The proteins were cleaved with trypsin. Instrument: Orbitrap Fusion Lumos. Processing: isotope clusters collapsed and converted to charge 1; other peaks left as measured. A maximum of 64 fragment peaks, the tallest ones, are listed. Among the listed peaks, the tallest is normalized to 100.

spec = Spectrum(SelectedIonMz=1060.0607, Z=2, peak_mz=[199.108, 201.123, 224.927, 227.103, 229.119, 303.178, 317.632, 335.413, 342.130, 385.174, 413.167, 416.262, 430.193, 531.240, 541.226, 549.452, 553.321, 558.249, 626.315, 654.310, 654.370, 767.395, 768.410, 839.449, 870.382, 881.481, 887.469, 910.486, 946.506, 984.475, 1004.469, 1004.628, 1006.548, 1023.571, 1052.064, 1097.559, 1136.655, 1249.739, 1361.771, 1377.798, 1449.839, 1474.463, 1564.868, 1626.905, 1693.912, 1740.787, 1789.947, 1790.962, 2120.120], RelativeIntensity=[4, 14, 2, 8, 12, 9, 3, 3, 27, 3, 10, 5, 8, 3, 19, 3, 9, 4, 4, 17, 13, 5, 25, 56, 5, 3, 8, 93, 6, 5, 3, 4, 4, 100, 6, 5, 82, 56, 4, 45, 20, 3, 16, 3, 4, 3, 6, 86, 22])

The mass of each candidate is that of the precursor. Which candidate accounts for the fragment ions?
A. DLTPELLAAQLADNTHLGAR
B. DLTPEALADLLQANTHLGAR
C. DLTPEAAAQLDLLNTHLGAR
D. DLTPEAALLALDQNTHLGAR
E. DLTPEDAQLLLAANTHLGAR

E = DLTPEDAQLLLAANTHLGAR.

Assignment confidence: high, 99%
Peak assignments:
y3	303.178
y4	416.262
y5	553.321
y6	654.370
y7	768.410
y8	839.449
y9	910.486
y10	1023.571
y11	1136.655
y12	1249.739
y13	1377.798
y17	1789.947
b2	229.119
b8	870.382
y10-NH3	1006.548
a2	201.123
internal-TP	199.108
internal-PE	227.103
internal-PED	342.130
internal-PEDA	413.167
internal-PEDAQ	541.226
internal-PEDAQL	654.310